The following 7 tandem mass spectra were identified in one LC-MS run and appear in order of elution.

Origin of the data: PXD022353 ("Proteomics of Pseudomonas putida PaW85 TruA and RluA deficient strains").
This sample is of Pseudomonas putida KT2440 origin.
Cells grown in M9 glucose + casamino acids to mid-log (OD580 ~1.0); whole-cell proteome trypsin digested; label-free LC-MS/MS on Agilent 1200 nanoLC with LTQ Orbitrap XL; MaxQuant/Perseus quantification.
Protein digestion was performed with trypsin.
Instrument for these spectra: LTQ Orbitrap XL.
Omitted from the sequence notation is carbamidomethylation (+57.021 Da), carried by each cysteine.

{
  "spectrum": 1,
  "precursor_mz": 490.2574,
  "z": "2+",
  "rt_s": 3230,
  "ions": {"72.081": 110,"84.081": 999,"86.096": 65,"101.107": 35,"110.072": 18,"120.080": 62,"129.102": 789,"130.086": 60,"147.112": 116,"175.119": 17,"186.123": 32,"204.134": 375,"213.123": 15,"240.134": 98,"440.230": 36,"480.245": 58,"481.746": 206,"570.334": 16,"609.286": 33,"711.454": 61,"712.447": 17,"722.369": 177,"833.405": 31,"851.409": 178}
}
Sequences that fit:
1. KELEFEGK (prob. 0.99)
Modified residues: none
Theoretical neutral mass: 978.5022 Da
Error: -2.0 ppm
Intensity explained: 92%
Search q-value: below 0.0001
Measured neutral mass: 978.500 Da
Residues whose order the peaks leave open: F5-E6
Fragment matches:
84.081,imm K-17
86.096,imm L/I
101.107,a1
120.080,imm F
129.102,y1-18
130.086,y1-17
147.112,y1
186.123,y2-18
204.134,y2
240.134,b2-18
480.245,y4
481.746,precursor-17^2
609.286,y5
722.369,y6
833.405,b7
851.409,y7

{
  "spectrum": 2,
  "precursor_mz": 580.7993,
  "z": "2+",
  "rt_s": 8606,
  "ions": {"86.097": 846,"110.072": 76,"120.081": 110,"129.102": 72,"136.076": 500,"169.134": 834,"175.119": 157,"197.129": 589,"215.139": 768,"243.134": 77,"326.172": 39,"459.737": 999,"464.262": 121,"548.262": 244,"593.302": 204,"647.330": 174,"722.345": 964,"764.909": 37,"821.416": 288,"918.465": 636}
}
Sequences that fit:
1. ELPVEEFAAR (prob. 0.99)
Modified residues: none
Theoretical neutral mass: 1159.5873 Da
Error: -2.8 ppm
Intensity explained: 86%
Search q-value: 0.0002
Measured neutral mass: 1159.584 Da
Residues whose order the peaks leave open: E1-L2, F7-A9
Fragment matches:
86.097,imm L/I
120.081,imm F
169.134,PV-28 internal
175.119,y1
197.129,PV internal
215.139,a2
243.134,b2
326.172,PVE internal
459.737,y8^2
464.262,y4
593.302,y5
722.345,y6
821.416,y7
918.465,y8

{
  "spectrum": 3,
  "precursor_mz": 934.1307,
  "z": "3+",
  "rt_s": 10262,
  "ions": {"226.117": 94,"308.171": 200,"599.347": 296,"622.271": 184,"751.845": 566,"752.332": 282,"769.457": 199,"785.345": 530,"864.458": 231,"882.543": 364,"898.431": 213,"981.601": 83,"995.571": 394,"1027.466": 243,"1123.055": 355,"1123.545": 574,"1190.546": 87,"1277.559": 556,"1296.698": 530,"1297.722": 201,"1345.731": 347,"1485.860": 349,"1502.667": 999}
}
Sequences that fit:
1. AKKPTDWVITGTPQSYEIYGCMVR (prob. 0.90)
Modified residues: only the fixed ones
Theoretical neutral mass: 2799.3724 Da
Error: -0.8 ppm
Intensity explained: 48%
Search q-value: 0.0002
Measured neutral mass: 2799.370 Da
Residues whose order the peaks leave open: A1-G11, P13-Q14, G20-R24
Fragment matches:
226.117,PQ internal
599.347,b11^2
622.271,y5
751.845,y12^2
785.345,y6
898.431,y7
1027.466,y8
1190.546,y9
1277.559,y10
1502.667,y12

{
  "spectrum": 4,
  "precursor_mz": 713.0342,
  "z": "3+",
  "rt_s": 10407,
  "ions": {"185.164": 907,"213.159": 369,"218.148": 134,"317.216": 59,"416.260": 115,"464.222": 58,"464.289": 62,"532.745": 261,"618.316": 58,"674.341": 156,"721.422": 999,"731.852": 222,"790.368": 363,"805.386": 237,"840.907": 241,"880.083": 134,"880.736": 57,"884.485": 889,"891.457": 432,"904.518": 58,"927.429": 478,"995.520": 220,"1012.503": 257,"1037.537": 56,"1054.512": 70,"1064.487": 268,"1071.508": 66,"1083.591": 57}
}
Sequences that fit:
1. LKSEFGGTAYAQYGSLFVAK (prob. 0.90)
Modified residues: none
Theoretical neutral mass: 2136.0892 Da
Error: -3.9 ppm
Intensity explained: 44%
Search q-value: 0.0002
Measured neutral mass: 2136.081 Da
Residues whose order the peaks leave open: K2-A9, A11-Q12, G14-L16, A19-K20
Fragment matches:
218.148,y2
317.216,y3
464.289,y4
618.316,b12-18^2
721.422,y7
884.485,y8
891.457,b9
995.520,y9-17
1012.503,y19^2
1054.512,b10
1083.591,y10

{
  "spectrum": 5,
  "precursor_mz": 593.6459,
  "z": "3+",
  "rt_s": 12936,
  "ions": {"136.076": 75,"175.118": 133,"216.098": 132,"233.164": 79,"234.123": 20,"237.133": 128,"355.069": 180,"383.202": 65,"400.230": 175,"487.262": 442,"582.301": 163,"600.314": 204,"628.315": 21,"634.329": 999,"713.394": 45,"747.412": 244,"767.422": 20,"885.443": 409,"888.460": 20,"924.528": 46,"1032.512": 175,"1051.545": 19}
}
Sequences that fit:
1. HVLSYLGDFLFSPQR (prob. 0.99)
Modified residues: none
Theoretical neutral mass: 1777.9152 Da
Error: +0.4 ppm
Intensity explained: 86%
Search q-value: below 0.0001
Measured neutral mass: 1777.916 Da
Residues whose order the peaks leave open: H1-V2, L3-Y5, G7-D8, P13-Q14
Fragment matches:
136.076,imm Y
175.118,y1
237.133,b2
383.202,y3-17
400.230,y3
487.262,y4
582.301,b5-18
600.314,b5
634.329,y5
713.394,b6
747.412,y6
885.443,b8
1032.512,b9

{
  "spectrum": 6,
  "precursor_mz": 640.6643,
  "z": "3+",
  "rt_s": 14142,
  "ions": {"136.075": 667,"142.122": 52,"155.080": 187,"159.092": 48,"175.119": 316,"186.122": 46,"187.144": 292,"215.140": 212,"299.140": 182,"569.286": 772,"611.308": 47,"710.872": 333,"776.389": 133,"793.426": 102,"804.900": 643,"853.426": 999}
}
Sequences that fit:
1. LTPGMTVEQLFDAWRR (prob. 0.90)
Modified residues: none
Theoretical neutral mass: 1918.9724 Da
Error: -0.7 ppm
Intensity explained: 78%
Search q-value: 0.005
Measured neutral mass: 1918.971 Da
Residues whose order the peaks leave open: L1-T2, T6-R15
Fragment matches:
155.080,PG internal
159.092,imm W
175.119,y1
187.144,a2
215.140,b2
569.286,y14^3
710.872,y11^2
776.389,y12^2
804.900,y13^2
853.426,y14^2

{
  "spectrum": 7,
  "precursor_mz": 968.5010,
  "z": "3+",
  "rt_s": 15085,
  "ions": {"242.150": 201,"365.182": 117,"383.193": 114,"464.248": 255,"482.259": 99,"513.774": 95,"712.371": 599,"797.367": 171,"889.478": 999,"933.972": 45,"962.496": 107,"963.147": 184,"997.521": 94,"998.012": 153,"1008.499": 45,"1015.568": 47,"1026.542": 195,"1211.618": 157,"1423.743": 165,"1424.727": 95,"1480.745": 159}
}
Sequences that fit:
1. [Gln->pyro-Glu]-QGLTVEDALKELAEPATQHPEVELFR (prob. 0.90)
Modified residues: cyclisation to pyroglutamate on the N-terminus
Theoretical neutral mass: 2902.4713 Da
Error: +3.4 ppm
Intensity explained: 81%
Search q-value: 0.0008
Measured neutral mass: 2902.481 Da
Residues whose order the peaks leave open: Q1-T4, E6-A8, K10-E14, P15-Q18, P20-R26
Fragment matches:
365.182,b4-18
383.193,b4
464.248,b5-18
482.259,b5
513.774,y8^2
712.371,y12^2
797.367,b8
889.478,y7
962.496,precursor-18^3
997.521,y17^2
1026.542,y8
1211.618,y21^2
1423.743,y12
1480.745,b14